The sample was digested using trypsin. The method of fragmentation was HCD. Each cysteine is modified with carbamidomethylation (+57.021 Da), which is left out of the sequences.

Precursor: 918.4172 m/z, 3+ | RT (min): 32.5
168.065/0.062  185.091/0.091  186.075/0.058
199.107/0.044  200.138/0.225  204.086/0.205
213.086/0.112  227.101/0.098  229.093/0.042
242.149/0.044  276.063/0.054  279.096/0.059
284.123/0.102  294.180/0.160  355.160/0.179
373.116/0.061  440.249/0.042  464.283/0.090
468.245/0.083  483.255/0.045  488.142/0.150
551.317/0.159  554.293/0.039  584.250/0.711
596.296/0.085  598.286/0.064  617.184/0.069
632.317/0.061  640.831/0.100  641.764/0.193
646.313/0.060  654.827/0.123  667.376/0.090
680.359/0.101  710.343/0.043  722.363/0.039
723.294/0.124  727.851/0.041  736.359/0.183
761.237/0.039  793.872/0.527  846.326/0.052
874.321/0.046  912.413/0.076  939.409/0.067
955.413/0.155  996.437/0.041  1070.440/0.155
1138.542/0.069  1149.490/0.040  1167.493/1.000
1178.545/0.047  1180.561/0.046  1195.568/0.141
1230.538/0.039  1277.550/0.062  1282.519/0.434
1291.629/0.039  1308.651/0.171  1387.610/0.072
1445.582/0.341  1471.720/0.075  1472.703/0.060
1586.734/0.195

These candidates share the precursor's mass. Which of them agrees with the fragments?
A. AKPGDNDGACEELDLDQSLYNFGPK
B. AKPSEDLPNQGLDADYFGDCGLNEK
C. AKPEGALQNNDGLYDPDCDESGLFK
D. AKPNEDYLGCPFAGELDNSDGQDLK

C - AKPEGALQNNDGLYDPDCDESGLFK.

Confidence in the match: firm
Ion assignments:
| m/z | ion |
|---|---|
| 185.09 | internal DP-CO |
| 199.11 | internal PE-CO |
| 200.14 | b(2) |
| 213.09 | internal DP |
| 227.10 | internal PE |
| 229.09 | internal NN |
| 242.15 | internal LQ |
| 276.06 | internal DC |
| 279.10 | internal YD |
| 284.12 | internal PEG |
| 294.18 | y(2) |
| 355.16 | internal PEGA |
| 373.12 | internal PDC |
| 464.28 | y(4) |
| 468.25 | internal PEGAL |
| 483.26 | b(5) |
| 488.14 | internal DPDC |
| 551.32 | y(5) |
| 554.29 | b(6) |
| 584.25 | y(10)++ |
| 598.29 | b(12)++ |
| 617.18 | internal PDCDE |
| 641.76 | y(11)++ |
| 646.31 | b(13)-NH3++ |
| 654.83 | b(13)++ |
| 667.38 | b(7) |
| 680.36 | y(6) |
| 723.29 | y(12)++ |
| 727.85 | b(14)-NH3++ |
| 736.36 | b(14)++ |
| 793.87 | b(15)++ |
| 912.41 | p-H2O+++ |
| 955.41 | y(8) |
| 1070.44 | y(9) |
| 1138.54 | b(11) |
| 1149.49 | y(10)-H2O |
| 1167.49 | y(10) |
| 1178.55 | b(12)-NH3 |
| 1195.57 | b(12) |
| 1230.54 | b(23)++ |
| 1277.55 | y(23)++ |
| 1282.52 | y(11) |
| 1291.63 | b(13)-NH3 |
| 1308.65 | b(13) |
| 1445.58 | y(12) |
| 1471.72 | b(14) |
| 1586.73 | b(15) |